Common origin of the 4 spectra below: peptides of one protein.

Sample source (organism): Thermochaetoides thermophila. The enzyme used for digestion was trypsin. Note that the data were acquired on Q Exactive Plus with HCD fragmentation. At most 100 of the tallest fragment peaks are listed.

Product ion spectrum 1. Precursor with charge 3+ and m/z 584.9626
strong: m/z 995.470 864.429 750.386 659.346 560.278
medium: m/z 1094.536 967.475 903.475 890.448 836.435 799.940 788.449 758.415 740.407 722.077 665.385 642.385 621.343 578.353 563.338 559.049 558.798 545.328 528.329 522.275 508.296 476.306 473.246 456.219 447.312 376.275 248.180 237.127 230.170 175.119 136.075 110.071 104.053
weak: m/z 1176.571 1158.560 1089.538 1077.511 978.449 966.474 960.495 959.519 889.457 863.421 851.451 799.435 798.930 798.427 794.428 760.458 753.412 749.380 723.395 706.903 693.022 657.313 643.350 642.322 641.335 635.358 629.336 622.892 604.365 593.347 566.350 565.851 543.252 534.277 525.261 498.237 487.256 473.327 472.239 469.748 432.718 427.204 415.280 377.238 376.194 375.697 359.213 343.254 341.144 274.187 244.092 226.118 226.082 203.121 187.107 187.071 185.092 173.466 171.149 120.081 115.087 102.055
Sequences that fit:
#1 (tmt)-EYVENMVVSPSNR - confident, 99%
Assigned peaks: y1 +R = 175.119; y3 +SN = 376.194; y4 +P = 473.246; y4^2+ = 237.127; y5 +S = 560.278; y6 +V = 659.346; y7 +V = 758.415; y8 +M = 889.457; b1 +(tmt)-E = 359.213; b2 +Y = 522.275; b3 +V = 621.343; b4 +E = 750.386; b5 +N = 864.429; b6 +M = 995.470; b7 +V = 1094.536; y4-17 = 456.219; y5-17 = 543.252; y6-18 = 641.335; y6-17 = 642.322; y7-18 = 740.407; b6-17 = 978.449; b7-17 = 1077.511; b8-17 = 1176.571; a3 = 593.347; a5 = 836.435; a6 = 967.475; internal SP = 185.092; internal VS = 187.107; internal EN-18 = 226.082; internal EN = 244.092; Imm-E = 102.055; Imm-M = 104.053; Imm-Y = 136.075; whole tag = 230.170

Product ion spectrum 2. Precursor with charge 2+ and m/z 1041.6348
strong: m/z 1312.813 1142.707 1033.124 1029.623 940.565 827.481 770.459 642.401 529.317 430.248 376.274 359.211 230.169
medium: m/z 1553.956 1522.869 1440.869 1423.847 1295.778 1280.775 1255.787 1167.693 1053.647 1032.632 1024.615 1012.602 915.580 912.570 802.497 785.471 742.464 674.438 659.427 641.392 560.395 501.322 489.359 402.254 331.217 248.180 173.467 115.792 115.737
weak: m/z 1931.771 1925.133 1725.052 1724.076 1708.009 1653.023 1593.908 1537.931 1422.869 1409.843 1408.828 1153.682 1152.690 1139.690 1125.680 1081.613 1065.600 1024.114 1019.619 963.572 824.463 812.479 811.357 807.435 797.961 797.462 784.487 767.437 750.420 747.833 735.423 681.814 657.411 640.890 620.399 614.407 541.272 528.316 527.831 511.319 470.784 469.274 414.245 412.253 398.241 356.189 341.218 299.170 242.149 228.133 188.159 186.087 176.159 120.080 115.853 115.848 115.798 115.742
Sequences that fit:
#1 (tmt)-EAVIQGIINLQNALK(tmt) - confident, 99%
Assigned peaks: y1 +K(tmt) = 376.274; y2 +L = 489.359; y3 +A = 560.395; y4 +N = 674.438; y5 +Q = 802.497; y6 +L = 915.580; y7 +N = 1029.623; y8 +I = 1142.707; y9 +I = 1255.787; y10 +G = 1312.813; y11 +Q = 1440.869; y12 +I = 1553.956; y13 +V = 1653.023; b1 +(tmt)-E = 359.211; b2 +A = 430.248; b3 +V = 529.317; b4 +I = 642.401; b5 +Q = 770.459; b6 +G = 827.481; b7 +I = 940.565; b8 +I = 1053.647; b9 +N = 1167.693; b10 +L = 1280.775; b11 +Q = 1408.828; b12 +N = 1522.869; b13 +A = 1593.908; y4-17 = 657.411; y5-17 = 785.471; y7-17 = 1012.602; y8-17 = 1125.680; y10-17 = 1295.778; y11-17 = 1423.847; a1 = 331.217; a2 = 402.254; a3 = 501.322; a4 = 614.407; a5 = 742.464; a7 = 912.570; a9 = 1139.690; parent-18^2+ = 1032.632; parent-17^2+ = 1033.124; internal QG = 186.087; internal IN = 228.133; internal IQ = 242.149; internal IQG = 299.170; internal VIQ = 341.218; internal NLQ = 356.189; internal VIQG = 398.241; internal AVIQ = 412.253; internal INLQ = 469.274; whole tag = 230.169

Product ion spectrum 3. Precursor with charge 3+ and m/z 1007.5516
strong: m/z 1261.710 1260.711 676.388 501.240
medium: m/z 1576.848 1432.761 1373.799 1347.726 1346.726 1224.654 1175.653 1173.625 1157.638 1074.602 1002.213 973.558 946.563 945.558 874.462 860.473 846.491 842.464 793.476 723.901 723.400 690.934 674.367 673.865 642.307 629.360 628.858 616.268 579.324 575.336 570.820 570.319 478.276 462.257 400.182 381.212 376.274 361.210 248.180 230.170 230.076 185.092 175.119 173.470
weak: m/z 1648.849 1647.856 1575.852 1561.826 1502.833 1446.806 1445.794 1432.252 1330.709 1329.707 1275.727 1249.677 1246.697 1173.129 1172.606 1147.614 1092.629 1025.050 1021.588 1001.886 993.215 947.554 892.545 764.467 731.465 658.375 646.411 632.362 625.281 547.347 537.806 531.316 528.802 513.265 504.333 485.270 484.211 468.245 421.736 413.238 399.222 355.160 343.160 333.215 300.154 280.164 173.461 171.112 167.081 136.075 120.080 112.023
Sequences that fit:
#1 (tmt)-MTITPSLTTVVSDVPYLK(tmt)DPNDR - confident, 99%
Assigned peaks: y1 +R = 175.119; y4 +PND = 501.240; y5 +D = 616.268; y8 +YLK(tmt) = 1249.677; y9 +P = 1346.726; y9^2+ = 673.865; y10 +V = 1445.794; y10^2+ = 723.400; y12 +SD = 1647.856; y19^2+ = 1173.129; y22^2+ +TIT = 1330.709; b1 +(tmt)-M = 361.210; b2 +T = 462.257; b3 +I = 575.336; b4 +T = 676.388; b6 +PS = 860.473; b7 +L = 973.558; b8 +T = 1074.602; b9 +T = 1175.653; b11 +VV = 1373.799; b13 +SD = 1575.852; b19^2+ = 1260.711; y4-17 = 484.211; y9-17 = 1329.707; b4-18 = 658.375; b6-18 = 842.464; b9-18 = 1157.638; a1 = 333.215; a3 = 547.347; a7 = 945.558; internal PS-18 = 167.081; internal PS = 185.092; internal ND = 230.076; internal ITPS = 399.222; internal TITP = 413.238; internal PYLK(tmt) = 731.465; internal PYLK(tmt)D = 846.491; Imm-Y = 136.075; whole tag = 230.170; y9^2+ isotope = 674.367; y10^2+ isotope = 723.901; a7 isotope = 946.563; y9 isotope = 1347.726; y10 isotope = 1446.806; y12 isotope = 1648.849

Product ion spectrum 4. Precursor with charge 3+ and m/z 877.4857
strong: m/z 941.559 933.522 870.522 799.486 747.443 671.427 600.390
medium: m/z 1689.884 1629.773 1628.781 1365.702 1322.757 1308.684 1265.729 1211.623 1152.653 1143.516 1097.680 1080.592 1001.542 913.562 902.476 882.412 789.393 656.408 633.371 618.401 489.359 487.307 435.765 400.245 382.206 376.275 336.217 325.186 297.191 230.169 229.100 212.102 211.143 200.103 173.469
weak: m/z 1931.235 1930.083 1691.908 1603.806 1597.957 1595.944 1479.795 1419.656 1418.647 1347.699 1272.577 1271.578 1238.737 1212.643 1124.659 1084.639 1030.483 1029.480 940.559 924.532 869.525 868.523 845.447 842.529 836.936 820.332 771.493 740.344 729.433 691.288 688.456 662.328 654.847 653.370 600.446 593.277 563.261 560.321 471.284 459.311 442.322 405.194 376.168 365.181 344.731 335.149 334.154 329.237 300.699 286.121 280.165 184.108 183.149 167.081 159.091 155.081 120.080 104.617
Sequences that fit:
#1 (tmt)-SGILAQAAPNIGPMFWEEIK(tmt) - confident, 99%
Assigned peaks: y1 +K(tmt) = 376.275; y2 +I = 489.359; y3 +E = 618.401; y4 +E = 747.443; y5 +W = 933.522; y6 +F = 1080.592; y7 +M = 1211.623; y8 +P = 1308.684; y8^2+ = 654.847; y9 +G = 1365.702; y12 +PNI = 1689.884; y12^2+ = 845.447; b3 +(tmt)-SGI = 487.307; b4 +L = 600.390; b5 +A = 671.427; b6 +Q = 799.486; b7 +A = 870.522; b8 +A = 941.559; b10 +PN = 1152.653; b11 +I = 1265.729; b12 +G = 1322.757; y3-18^2+ = 300.699; y4-18 = 729.433; y9-18 = 1347.699; y12-17^2+ = 836.936; b8-17 = 924.532; a3 = 459.311; a6 = 771.493; a7 = 842.529; a8 = 913.562; a10 = 1124.659; internal GP = 155.081; internal PN-28 = 184.108; internal AQ = 200.103; internal PN = 212.102; internal PM = 229.100; internal GPM = 286.121; internal PNI = 325.186; internal FW = 334.154; internal PMF = 376.168; internal PNIG = 382.206; internal PMFWE = 691.288; internal PMFWEE = 820.332; Imm-F = 120.080; Imm-W = 159.091; whole tag = 230.169

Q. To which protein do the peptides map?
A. Cellobiose dehydrogenase-like protein (CTHT_0022390, G0S434, Chaetomium thermophilum).

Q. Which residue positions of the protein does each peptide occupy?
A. SGILAQAAPNIGPMFWEEIK (591-610), MTITPSLTTVVSDVPYLKDPNDR (653-675), EAVIQGIINLQNALK (676-690), EYVENMVVSPSNR (708-720).

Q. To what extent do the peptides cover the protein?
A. That is 71 of 832 residues, so 9%.